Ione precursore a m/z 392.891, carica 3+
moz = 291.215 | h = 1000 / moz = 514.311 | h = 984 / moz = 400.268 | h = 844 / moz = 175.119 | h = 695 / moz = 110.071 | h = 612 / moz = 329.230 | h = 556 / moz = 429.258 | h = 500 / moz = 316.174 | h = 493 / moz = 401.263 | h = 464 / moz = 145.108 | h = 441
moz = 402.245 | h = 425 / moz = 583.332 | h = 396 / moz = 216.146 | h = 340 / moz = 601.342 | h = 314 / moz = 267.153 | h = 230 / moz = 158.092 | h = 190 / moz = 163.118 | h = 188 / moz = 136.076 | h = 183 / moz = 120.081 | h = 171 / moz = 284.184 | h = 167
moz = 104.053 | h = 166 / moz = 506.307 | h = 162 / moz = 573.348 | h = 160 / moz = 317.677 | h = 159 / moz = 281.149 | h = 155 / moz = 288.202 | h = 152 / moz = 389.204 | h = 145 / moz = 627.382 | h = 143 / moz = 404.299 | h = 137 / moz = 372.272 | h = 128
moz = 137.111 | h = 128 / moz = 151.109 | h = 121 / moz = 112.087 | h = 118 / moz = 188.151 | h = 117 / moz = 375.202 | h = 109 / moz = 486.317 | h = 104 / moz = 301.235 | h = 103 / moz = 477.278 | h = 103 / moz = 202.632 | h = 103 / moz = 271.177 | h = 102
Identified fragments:
175.119	y1+
288.202	y2+
402.245	y3+
151.109	b1++
281.149	b3++
158.092	y1-NH3+
271.177	y2-NH3+
104.053	imm(M)
112.087	imm(R-NH3)
145.108	cleaved tag
Putative peptide: [iTRAQ4plex]-RMETLNLR
Chance of being right: 0.99
Formula: C46[13C]3H89N16[15N]O14S
Calculated mass: 1175.6567 Da
Order not shown by the fragments: M2-E3, T4-L5

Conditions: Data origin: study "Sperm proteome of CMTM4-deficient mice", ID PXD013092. Species: Mus musculus. Experimental condition: material: sperm; itraq mix: Cmtm4 knockout and wild type. Protease used: trypsin. The spectra were recorded on Q Exactive.